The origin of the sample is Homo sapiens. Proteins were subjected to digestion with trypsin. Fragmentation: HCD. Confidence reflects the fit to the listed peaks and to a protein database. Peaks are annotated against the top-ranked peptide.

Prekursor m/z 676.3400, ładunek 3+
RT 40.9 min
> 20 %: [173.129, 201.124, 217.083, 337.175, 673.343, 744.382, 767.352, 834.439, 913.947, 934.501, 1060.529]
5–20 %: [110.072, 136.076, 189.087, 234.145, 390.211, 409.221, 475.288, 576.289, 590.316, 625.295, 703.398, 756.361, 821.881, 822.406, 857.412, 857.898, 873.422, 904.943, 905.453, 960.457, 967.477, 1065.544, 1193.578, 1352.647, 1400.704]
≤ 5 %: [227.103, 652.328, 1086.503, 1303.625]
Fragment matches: 234.145 y2 +SK; 475.288 y4 +QL; 590.316 y5 +D; 703.398 y6 +L; 834.439 y7 +M; 1060.529 y9 +PQ(+0.98); 1303.625 y11 +QD; 756.361 y13++ +HA; 821.881 y14++ +M; 857.412 y15++ +A; 913.947 y16++ +L; 201.124 b2 +SI; 967.477 b9; 1193.578 b11 +PQ(+0.98); 904.943 y16-H2O++; 173.129 a2; 227.103 PQ(+0.98) internal; 110.072 Imm-H
Proposed sequence: SILAMHAQDPQ(+0.98)MLDQLSK (98%)
Precursor mass error: +5.8 ppm; Share of listed intensity explained: 46%; Cleavages seen: 11 of 17; Protein: LIM domain-binding protein 1 (LDB1, Q86U70); Organism: Homo sapiens; Precursor neutral mass: 2025.998 Da; Residues whose order the peaks leave open: S1-I2, H6-A7, Q8-D9, P10-Q11, Q15-L16, S17-K18